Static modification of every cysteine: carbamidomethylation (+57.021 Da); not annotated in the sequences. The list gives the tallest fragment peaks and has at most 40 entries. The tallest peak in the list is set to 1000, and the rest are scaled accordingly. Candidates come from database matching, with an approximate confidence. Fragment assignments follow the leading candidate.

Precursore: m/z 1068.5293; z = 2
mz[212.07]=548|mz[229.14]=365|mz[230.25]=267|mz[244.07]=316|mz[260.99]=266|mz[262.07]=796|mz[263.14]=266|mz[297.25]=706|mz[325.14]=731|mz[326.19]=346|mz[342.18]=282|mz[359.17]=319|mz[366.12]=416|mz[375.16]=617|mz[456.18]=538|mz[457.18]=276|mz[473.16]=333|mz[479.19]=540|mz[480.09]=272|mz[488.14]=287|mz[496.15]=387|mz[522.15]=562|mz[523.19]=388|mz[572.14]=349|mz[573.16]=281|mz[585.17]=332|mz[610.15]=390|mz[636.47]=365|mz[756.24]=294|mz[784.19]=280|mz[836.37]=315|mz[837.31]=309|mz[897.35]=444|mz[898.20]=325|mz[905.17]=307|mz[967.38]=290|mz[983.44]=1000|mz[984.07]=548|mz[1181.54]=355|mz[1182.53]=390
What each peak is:
  262.07 y2 +DK
  375.16 y3 +I
  522.15 y4 +F
  836.37 y7 +SNL
  967.38 y8 +M
  1181.54 y10 +IT
  983.44 y18²⁺
  496.15 b6
  756.24 b8 +ME
  366.12 b5-NH3
  479.19 b6-NH3
Top hit: GNPGGLMEQAITMSNLFIDK - very high
Elemental formula: C92H150N24O30S2 | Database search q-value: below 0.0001 | Organism: Bacillus subtilis | Observed mass: 2135.044 Da | Stretches of unproven order: G1-N2, P3-L6, M7-E8, Q9-A10, I11-T12, S14-L16, D19-K20

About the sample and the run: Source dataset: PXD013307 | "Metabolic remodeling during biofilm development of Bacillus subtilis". The sample under study is from Bacillus subtilis subsp. subtilis NCIB 3610 = ATCC 6051 = DSM 10. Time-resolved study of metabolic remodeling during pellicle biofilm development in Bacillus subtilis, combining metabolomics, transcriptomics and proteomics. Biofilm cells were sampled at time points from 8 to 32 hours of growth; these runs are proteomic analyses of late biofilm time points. Conditions of this sample: strain: NCIB 3610; material: pellicle biofilm cells; time: 28 h. Proteolysis was carried out with trypsin. Acquired with HCD fragmentation. Fragment m/z values are accurate only to about 0.5.